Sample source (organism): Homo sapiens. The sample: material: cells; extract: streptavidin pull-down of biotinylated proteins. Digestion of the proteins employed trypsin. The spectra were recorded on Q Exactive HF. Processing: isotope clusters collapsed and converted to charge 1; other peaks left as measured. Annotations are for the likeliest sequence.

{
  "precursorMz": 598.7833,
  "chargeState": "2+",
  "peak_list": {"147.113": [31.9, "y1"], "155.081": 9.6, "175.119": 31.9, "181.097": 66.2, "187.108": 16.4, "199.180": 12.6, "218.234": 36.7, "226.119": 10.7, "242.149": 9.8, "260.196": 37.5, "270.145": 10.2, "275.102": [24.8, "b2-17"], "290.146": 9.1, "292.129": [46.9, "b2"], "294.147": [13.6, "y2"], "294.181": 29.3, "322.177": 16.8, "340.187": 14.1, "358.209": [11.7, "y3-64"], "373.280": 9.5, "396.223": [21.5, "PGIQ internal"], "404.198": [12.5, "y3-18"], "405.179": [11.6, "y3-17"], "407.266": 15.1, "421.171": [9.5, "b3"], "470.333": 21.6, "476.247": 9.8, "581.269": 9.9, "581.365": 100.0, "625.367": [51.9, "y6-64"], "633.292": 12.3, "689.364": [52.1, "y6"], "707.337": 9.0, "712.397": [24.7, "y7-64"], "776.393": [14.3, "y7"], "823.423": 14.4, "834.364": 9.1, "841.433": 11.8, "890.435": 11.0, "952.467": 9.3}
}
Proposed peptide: YQESPGIQM[+15.9949]K
Posterior probability: 99%
Also possible: n/a
PTMs: oxidation on M9; Chemical formula: C51H81N13O18S; Calculated monoisotopic mass: 1195.5543 Da; Precursor error: -1.9 ppm; Explained intensity: 37%; Cleavages seen: 5 of 9; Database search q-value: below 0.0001; Protein's organism: Homo sapiens; Neutral mass: 1195.552 Da; Order taken from the database: Y1-Q2, P5-Q8